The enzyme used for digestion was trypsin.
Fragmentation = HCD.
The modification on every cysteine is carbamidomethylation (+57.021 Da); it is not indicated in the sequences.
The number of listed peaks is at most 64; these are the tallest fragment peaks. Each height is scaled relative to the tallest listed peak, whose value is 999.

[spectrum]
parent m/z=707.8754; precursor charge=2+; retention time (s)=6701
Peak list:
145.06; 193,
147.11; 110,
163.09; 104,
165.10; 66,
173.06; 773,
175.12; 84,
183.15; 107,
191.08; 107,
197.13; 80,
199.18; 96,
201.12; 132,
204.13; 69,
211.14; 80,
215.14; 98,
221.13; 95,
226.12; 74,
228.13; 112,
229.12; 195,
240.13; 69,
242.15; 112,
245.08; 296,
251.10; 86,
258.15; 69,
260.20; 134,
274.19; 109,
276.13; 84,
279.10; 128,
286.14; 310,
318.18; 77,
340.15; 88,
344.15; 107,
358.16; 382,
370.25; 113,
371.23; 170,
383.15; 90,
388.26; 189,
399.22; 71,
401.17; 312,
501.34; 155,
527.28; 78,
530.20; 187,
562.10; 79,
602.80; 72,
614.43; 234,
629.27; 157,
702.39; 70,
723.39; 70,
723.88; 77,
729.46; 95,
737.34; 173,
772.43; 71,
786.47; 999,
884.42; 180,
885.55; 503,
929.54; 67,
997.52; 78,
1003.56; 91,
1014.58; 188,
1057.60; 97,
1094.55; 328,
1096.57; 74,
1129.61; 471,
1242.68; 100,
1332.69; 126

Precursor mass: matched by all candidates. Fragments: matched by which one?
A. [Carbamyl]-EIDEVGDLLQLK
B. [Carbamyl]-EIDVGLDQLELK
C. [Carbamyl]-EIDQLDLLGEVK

It is A, [Carbamyl]-EIDEVGDLLQLK. Compare the matched b and y ions: 13 for A, 8 for B and 7 for C.

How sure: 0.99
Assigned peaks:
145.06 a1+
147.11 y1+
173.06 b1+
201.12 internal ID-CO
229.12 internal ID
242.15 internal LQ
245.08 internal DE
258.15 a2+
260.20 y2+
286.14 b2+
340.15 internal IDE-H2O
344.15 internal DEV
358.16 internal IDE
370.25 y3-H2O+
371.23 y3-NH3+
383.15 b3-H2O+
388.26 y3+
399.22 internal GDLL
401.17 b3+
501.34 y4+
530.20 b4+
614.43 y5+
786.47 y7+
885.55 y8+
1014.58 y9+
1129.61 y10+